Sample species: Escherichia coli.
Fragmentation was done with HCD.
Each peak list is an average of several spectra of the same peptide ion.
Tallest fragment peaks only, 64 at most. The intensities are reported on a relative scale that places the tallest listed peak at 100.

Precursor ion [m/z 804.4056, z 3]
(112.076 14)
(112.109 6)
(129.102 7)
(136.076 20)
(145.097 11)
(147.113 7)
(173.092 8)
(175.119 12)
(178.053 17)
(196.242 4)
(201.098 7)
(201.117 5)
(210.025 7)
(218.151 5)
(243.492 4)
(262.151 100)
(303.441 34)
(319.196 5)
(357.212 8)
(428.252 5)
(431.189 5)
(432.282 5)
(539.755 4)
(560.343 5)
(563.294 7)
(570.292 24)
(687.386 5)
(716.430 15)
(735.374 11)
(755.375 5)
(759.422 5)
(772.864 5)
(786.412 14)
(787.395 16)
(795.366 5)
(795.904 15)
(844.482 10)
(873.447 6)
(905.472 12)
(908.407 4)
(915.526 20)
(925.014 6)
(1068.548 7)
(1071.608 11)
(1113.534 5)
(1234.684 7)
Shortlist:
#1 M(ox)PYKGDNINGAYK(fo)AQGVQLTAK	80%
#2 (fo)-M(ox)PYKGDNINGAYKAQGVQLTAK	5%
Assigned peaks, assuming the first: 147.113 (y1); 218.151 (y2); 319.196 (y3); 432.282 (y4); 560.343 (y5); 716.430 (y7); 844.482 (y8); 915.526 (y9); 1071.608 (y10); 1234.684 (y11); 129.102 (y1-H2O); 786.412 (y15-H2O(2+)); 1113.534 (b11-CH4SO); 136.076 (imm. Y)